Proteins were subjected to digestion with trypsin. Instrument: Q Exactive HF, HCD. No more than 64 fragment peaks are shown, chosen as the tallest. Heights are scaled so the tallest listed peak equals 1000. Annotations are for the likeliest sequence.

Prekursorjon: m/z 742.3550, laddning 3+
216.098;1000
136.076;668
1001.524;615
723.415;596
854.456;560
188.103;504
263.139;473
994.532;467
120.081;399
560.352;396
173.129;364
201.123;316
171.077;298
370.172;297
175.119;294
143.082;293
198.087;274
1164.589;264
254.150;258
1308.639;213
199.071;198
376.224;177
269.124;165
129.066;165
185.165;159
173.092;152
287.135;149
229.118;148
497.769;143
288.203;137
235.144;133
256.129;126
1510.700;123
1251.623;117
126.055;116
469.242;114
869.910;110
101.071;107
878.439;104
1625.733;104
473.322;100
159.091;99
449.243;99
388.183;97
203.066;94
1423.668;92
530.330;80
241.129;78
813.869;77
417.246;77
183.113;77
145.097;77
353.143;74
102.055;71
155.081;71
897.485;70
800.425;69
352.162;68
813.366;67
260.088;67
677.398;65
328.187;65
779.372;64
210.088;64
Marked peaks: y1 at 175.119; y2 at 288.203; y3 at 473.322; y4 at 560.352; y5 at 723.415; y6 at 854.456; y7 at 1001.524; y8 at 1164.589; y9 at 1251.623; y10 at 1308.639; y11 at 1423.668; y12 at 1510.700; y13 at 1625.733; y13++ at 813.366; y14++ at 869.910; b2 at 216.098; b3 at 287.135; b4 at 388.183; b2-H2O at 198.087; b2-NH3 at 199.071; b3-H2O at 269.124; b4-H2O at 370.172; b5-H2O at 469.242; a2 at 188.103; int TA-CO at 145.097; int TA-H2O at 155.081; int TA at 173.092; int TV-CO at 173.129; int TV-H2O at 183.113; int TV at 201.123; int DS at 203.066; int LD at 229.118; int SDG at 260.088; int VLD at 328.187; imm(F) at 120.081; imm(Y) at 136.076; y13++ isotope at 813.869
First choice: NTATVLDSDGSYFMYSK(+57.02)LR 0.90
Modified residues: carbamidomethylation on K17 | Chemical formula: C97H149N25O33S | Error: -1.7 ppm | Cleavages seen: 17 of 18